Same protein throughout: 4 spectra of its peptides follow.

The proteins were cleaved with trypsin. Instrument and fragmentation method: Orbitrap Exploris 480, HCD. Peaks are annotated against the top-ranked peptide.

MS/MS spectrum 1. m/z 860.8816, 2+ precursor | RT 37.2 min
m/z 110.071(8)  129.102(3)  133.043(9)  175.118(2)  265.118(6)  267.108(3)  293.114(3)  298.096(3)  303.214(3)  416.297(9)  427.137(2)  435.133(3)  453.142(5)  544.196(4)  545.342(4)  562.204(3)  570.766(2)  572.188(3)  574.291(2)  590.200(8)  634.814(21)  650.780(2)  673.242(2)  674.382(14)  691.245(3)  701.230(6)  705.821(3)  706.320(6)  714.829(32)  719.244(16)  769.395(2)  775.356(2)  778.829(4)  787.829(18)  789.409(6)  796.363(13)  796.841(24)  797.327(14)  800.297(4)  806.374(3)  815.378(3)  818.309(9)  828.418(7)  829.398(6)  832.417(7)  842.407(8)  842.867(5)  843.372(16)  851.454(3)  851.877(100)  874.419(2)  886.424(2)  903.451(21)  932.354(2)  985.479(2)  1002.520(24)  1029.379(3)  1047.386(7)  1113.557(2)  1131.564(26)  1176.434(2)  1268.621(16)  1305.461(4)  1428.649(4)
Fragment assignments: 303.214 (y2); 416.297 (y3); 545.342 (y4); 674.382 (y5); 789.409 (y6); 903.451 (y7); 1002.520 (y8); 1131.564 (y9); 1268.621 (y10); 634.814 (y10^2+); 1428.649 (y11); 714.829 (y11^2+); 796.363 (y12^2+); 293.114 (b2); 453.142 (b3); 590.200 (b4); 719.244 (b5); 818.309 (b6); 932.354 (b7); 1047.386 (b8); 1176.434 (b9); 1305.461 (b10); 787.829 (b12^2+); 129.102 (y1-H2O); 886.424 (y7-NH3); 1113.557 (y9-H2O); 705.821 (y11-H2O^2+); 706.320 (y11-NH3^2+); 435.133 (b3-H2O); 572.188 (b4-H2O); 701.230 (b5-H2O); 800.297 (b6-H2O); 1029.379 (b8-H2O); 778.829 (b12-H2O^2+); 265.118 (a2); 562.204 (a4); 691.245 (a5); 851.877 (parent-H2O^2+); 267.108 (HE internal); 298.096 (C[+57.0215]H internal); 427.137 (C[+57.0215]HE internal); 110.071 (Imm-H); 133.043 (Imm-C(cam))
Candidates: {"EYC[+57.0215]HEVNDEELRK": "firm, 99%"}

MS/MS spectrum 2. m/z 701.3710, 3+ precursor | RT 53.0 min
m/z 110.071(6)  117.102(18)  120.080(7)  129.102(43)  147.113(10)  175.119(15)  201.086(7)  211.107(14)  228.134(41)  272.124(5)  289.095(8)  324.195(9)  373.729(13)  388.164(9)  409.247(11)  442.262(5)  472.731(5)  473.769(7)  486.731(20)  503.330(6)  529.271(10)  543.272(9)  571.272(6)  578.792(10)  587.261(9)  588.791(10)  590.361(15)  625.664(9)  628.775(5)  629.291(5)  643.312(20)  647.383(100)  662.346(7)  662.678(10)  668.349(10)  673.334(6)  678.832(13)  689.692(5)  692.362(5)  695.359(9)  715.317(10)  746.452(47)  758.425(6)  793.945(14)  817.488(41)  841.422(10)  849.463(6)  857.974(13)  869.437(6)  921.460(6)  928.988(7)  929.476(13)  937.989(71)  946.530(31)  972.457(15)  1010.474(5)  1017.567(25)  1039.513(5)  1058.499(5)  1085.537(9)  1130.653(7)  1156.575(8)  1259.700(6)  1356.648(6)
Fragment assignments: 175.119 (y1); 503.330 (y4); 590.361 (y5); 647.383 (y6); 324.195 (y6^2+); 746.452 (y7); 373.729 (y7^2+); 817.488 (y8); 409.247 (y8^2+); 946.530 (y9); 473.769 (y9^2+); 1017.567 (y10); 1130.653 (y11); 1259.700 (y12); 758.425 (y14^2+); 793.945 (y15^2+); 857.974 (y16^2+); 937.989 (y17^2+); 625.664 (y17^3+); 668.349 (y18^3+); 228.134 (b2); 388.164 (b3); 587.261 (b5); 715.317 (b6); 972.457 (b8); 486.731 (b8^2+); 1085.537 (b9); 543.272 (b9^2+); 1156.575 (b10); 578.792 (b10^2+); 643.312 (b11^2+); 1356.648 (b12); 678.832 (b12^2+); 849.463 (y16-NH3^2+); 928.988 (y17-H2O^2+); 929.476 (y17-NH3^2+); 211.107 (b2-NH3); 201.086 (AE internal); 272.124 (AEA internal); 289.095 (QC[+57.0215] internal); 442.262 (KELA internal)
Candidates: {"VQC[+57.0215]QAQKELAEAVGSTVKR": "firm, 99%"}

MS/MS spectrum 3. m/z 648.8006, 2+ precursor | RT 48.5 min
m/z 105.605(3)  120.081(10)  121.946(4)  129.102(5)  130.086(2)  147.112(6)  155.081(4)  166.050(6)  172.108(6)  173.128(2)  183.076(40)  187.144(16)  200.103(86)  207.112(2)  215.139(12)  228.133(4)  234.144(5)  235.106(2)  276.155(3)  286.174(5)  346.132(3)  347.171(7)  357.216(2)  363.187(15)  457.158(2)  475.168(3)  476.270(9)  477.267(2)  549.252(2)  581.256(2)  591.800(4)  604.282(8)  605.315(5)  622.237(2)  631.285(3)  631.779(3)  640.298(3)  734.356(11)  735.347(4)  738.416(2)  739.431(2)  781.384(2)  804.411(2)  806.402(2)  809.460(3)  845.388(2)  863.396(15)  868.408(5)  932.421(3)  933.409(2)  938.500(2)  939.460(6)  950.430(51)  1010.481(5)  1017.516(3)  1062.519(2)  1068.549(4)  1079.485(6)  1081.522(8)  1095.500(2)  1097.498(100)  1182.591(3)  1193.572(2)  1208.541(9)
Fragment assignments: 147.112 (y1); 276.155 (y2); 363.187 (y3); 476.270 (y4); 605.315 (y5); 734.356 (y6); 863.396 (y7); 950.430 (y8); 1097.498 (y9); 549.252 (y9^2+); 200.103 (b2); 347.171 (b3); 129.102 (y1-H2O); 130.086 (y1-NH3); 845.388 (y7-H2O); 932.421 (y8-H2O); 933.409 (y8-NH3); 1079.485 (y9-H2O); 604.282 (y10-H2O^2+); 183.076 (b2-NH3); 172.108 (a2); 207.112 (FS-CO internal); 235.106 (FS internal); 475.168 (SEEE internal); 120.081 (Imm-F)
Candidates: {"AQFSEEELSEK": "firm, 99%"}
Probable second peptide in the scan: TLAAASSLGM[+15.9949]TEK [z=2] - 215.139 (b2); 286.174 (b3); 357.216 (b4); 581.256 (y5); 868.408 (y8); 1010.481 (y10); 1081.522 (y11)

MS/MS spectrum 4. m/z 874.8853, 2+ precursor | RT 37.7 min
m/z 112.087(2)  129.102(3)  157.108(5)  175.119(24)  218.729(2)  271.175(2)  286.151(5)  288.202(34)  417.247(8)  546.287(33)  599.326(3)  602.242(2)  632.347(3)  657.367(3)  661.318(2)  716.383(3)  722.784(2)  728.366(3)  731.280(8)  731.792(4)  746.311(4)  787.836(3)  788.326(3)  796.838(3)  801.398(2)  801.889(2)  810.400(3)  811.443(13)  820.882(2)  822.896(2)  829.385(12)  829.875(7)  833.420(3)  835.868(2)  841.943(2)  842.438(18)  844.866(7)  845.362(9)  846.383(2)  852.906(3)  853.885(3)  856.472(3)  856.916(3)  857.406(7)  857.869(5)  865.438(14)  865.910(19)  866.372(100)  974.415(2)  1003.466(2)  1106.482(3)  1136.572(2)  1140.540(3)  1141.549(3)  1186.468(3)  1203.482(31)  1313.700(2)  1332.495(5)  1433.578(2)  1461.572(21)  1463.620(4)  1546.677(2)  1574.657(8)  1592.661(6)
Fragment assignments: 175.119 (y1); 288.202 (y2); 417.247 (y3); 546.287 (y4); 661.318 (y5); 1003.466 (y8); 1140.540 (y9); 1463.620 (y11); 1592.661 (y12); 796.838 (y12^2+); 286.151 (b2); 746.311 (b5); 974.415 (b7); 1203.482 (b9); 602.242 (b9^2+); 1461.572 (b11); 731.280 (b11^2+); 1574.657 (b12); 787.836 (b12^2+); 157.108 (y1-H2O); 271.175 (y2-NH3); 857.406 (y7-NH3); 788.326 (y12-NH3^2+); 1186.468 (b9-NH3); 722.784 (b11-NH3^2+); 1433.578 (a11); 866.372 (parent-NH3^2+); 112.087 (Imm-R-NH3); 1141.549 (y9 M+1)
Candidates: {"REYC[+57.0215]HEVNDEELR": "firm, 99%"}

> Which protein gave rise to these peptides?
Polyribonucleotide nucleotidyltransferase (pnp, A0A6N2RIY3, Bacteroides intestinalis).

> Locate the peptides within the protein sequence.
VQCQAQKELAEAVGSTVKR (215-233), REYCHEVNDEELR (233-245), EYCHEVNDEELRK (234-246), AQFSEEELSEK (283-293).

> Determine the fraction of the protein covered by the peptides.
The coverage comes to 43 of 714 residues, or 6%.